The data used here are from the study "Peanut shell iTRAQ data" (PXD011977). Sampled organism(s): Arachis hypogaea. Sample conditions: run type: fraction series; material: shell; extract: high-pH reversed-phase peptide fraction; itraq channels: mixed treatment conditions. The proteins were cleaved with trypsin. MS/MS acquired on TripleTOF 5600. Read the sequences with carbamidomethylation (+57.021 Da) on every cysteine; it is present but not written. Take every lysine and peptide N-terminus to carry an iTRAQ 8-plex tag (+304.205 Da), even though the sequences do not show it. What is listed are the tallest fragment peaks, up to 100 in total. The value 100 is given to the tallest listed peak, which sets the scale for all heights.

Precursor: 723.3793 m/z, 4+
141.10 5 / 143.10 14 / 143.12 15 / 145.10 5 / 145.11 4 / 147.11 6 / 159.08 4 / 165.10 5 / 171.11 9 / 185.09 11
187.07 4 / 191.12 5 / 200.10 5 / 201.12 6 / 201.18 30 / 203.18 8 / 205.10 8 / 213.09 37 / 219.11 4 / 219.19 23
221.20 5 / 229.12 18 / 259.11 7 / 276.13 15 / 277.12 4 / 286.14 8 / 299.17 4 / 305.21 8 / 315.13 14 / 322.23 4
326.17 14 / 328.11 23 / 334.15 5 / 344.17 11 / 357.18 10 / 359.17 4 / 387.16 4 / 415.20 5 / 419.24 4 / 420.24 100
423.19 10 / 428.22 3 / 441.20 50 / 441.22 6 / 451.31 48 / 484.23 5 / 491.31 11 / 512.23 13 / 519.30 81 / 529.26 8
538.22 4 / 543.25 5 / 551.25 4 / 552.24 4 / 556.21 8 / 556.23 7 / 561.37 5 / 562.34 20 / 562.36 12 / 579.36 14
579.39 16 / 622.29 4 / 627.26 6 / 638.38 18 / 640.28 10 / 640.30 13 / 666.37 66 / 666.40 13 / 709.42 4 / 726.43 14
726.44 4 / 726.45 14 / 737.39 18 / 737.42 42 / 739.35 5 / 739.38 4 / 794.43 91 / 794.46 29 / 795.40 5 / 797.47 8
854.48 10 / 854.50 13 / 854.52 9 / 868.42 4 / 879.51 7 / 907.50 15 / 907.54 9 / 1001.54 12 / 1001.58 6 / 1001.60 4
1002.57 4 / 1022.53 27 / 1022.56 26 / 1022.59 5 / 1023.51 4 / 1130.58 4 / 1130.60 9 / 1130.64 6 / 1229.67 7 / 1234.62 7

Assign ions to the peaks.
  187.07 DA internal
  200.10 AQ internal
  201.12 ID-CO internal
  219.11 FA internal
  229.12 ID internal
  276.13 FQ internal
  286.14 GID internal
  305.21 whole tag
  315.13 DAQ internal
  328.11 DPD internal
  357.18 QVE internal
  419.24 y5-NH3++
  420.24 b1+
  451.31 y1+
  491.31 a2+
  512.23 PDLDA internal
  519.30 b2+
  562.34 y2-NH3+
  579.39 y2+
  638.38 a3+
  666.37 b3+
  709.42 y3-NH3+
  726.44 y3+
  737.42 b4+
  794.43 b5+
  797.47 y4+
  854.50 y5+
  879.51 a6+
  907.54 b6+
  1001.58 y6+
  1022.56 b7+
  1130.60 y7+
  1229.67 y8+
  1234.62 b9+

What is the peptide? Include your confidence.
DVFAGIDPDLDAQVEFGAFQK, 0.98

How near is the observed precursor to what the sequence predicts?
Computed m/z 723.3825, giving -4.5 ppm error.

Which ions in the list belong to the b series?
b1, b2, b3, b4, b5, b6, b7 and b9.

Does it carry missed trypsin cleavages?
Missed cleavages: none.

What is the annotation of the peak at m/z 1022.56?
Peak at m/z 1022.56, assigned b7+: the first 7 residues (DVFAGID), charge 1+.